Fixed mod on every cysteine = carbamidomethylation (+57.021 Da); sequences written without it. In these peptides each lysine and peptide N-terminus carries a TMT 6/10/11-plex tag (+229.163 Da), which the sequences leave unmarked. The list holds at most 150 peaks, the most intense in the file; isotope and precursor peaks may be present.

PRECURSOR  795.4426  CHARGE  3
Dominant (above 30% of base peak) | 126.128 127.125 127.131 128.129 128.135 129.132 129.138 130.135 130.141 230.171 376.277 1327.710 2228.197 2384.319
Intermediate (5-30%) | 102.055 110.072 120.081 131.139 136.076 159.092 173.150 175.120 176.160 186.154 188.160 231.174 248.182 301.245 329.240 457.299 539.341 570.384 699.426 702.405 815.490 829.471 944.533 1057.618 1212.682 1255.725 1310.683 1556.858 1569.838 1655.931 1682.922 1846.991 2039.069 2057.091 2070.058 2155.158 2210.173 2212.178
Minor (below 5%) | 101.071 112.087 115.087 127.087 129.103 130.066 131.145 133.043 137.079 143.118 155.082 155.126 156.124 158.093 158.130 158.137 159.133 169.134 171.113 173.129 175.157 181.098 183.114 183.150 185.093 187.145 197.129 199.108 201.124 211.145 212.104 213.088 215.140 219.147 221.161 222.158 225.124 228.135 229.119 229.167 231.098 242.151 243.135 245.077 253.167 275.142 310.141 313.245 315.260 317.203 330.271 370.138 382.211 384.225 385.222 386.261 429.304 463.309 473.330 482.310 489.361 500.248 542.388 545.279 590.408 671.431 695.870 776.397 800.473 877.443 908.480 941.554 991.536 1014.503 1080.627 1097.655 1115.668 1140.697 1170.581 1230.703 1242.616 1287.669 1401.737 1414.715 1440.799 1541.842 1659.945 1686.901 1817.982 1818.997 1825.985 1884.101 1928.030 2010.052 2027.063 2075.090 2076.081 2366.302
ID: VQLEELRDDLELYYK (prob. 99%)
Modified residues: only the fixed ones; Chemical formula: C103[13C]8H176N22[15N]2O33; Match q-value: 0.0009; From protein: Conserved oligomeric Golgi complex subunit 2 (COG2, Q14746); Taxon: Homo sapiens; Measured neutral mass: 2383.306 Da; Residues whose order the peaks leave open: none
Peak assignments: imm Q = 101.071, imm E = 102.055, imm R-NH3 = 112.087, reporter = 126.128, reporter = 127.125, reporter = 127.131, reporter = 128.129, reporter = 128.135, reporter = 129.132, reporter = 129.138, reporter = 130.135, reporter = 130.141, reporter = 131.139, reporter = 131.145, imm Y = 136.076, imm Y 13C = 137.079, whole tag = 230.171, whole tag 13C = 231.174, a1 = 301.245, b1 = 329.240, y1 = 376.277, internal-LRD = 385.222, a2 = 429.304, b2 = 457.299, internal-LRDD = 500.248, y2 = 539.341, a3 = 542.388, b3 = 570.384, a4 = 671.431, b4 = 699.426, y3 = 702.405, y4 = 815.490, b6 = 941.554, y5 = 944.533, y6 = 1057.618, b7-NH3 = 1080.627, b7 = 1097.655, b8 = 1212.682, y8 = 1287.669, b9-NH3 = 1310.683, b9 = 1327.710, b10 = 1440.799, a11 = 1541.842, y10 = 1556.858, b11 = 1569.838, b12 = 1682.922, y13 = 1928.030, y14-NH3 = 2039.069, p = 2384.319

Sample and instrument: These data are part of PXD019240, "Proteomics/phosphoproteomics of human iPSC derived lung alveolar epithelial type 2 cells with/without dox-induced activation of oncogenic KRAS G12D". The material is from Homo sapiens. Protease used: trypsin. Instrument: Q Exactive HF-X. Note that fragments of known charge are reported as if singly charged.